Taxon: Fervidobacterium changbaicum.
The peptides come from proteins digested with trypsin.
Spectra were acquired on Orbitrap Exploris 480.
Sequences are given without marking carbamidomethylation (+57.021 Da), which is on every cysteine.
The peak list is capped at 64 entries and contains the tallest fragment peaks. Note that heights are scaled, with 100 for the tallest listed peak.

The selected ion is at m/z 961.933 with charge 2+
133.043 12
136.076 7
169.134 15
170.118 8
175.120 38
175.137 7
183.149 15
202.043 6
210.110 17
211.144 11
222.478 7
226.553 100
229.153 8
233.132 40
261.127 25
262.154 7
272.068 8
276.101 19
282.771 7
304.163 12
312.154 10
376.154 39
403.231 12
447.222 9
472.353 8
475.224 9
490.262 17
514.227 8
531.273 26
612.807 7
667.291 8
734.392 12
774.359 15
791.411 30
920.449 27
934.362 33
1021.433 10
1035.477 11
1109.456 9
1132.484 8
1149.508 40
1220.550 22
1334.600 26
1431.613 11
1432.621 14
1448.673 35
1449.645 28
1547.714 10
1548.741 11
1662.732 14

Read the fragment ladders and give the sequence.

The neutral mass of the precursor (m/z 961.933, 2+) is 1921.851 Da.

Stepping through the y ions from the C-terminus, beginning from water plus a proton (19.018):
y1 175.120: +156.102 = R
y2 304.163: +129.043 = E
y3 403.231: +99.068 = V
y4 490.262: +87.031 = S
y6 734.392: +244.130 = possibly F + P, or L/I + M (order not shown)
y7 791.411: +57.019 = G
y8 920.449: +129.038 = E
y9 1035.477: +115.028 = D
y10 1149.508: +114.031 = N
y11 1220.550: +71.042 = A
y12 1334.600: +114.050 = N
y14 1547.714: +213.114 = possibly G + R, or N + V (order not shown)
y15 1662.732: +115.018 = D
Taking the last y ion from MH+ leaves 260.13 = possibly L/I + M(+15.99), or P + Y (order not shown)

b series, N-terminal residue first, counted from a proton (1.007):
b2 261.127: +260.120 = possibly L/I + M(+15.99), or P + Y (order not shown)
b3 376.154: +115.027 = D
b4 475.224: +99.070 = V

Between the cleavages of b 475.224 and y 1334.600, by the precursor mass: 114.04 = N

Together the steps give [260.120 Da]DVNNANDEG[244.130 Da]SVER, with each open stretch written as its mass.

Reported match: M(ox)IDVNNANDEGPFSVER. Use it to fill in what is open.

The gap of 260.120 is M(ox)I, calculated 260.119.
The gap of 244.130 is PF, calculated 244.121.
The whole peptide comes to 1921.848 Da, against 1921.851 measured.

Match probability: 99%
Fragment ions: 175.120 y1, 304.163 y2, 403.231 y3, 490.262 y4, 734.392 y6, 791.411 y7, 920.449 y8, 1035.477 y9, 1149.508 y10, 1220.550 y11, 1334.600 y12, 1547.714 y14, 1662.732 y15, 261.127 b2, 376.154 b3, 475.224 b4, 1132.484 y10-17, 1431.613 y13-17, 312.154 b3-64, 233.132 a2, 1432.621 y13-17 isotope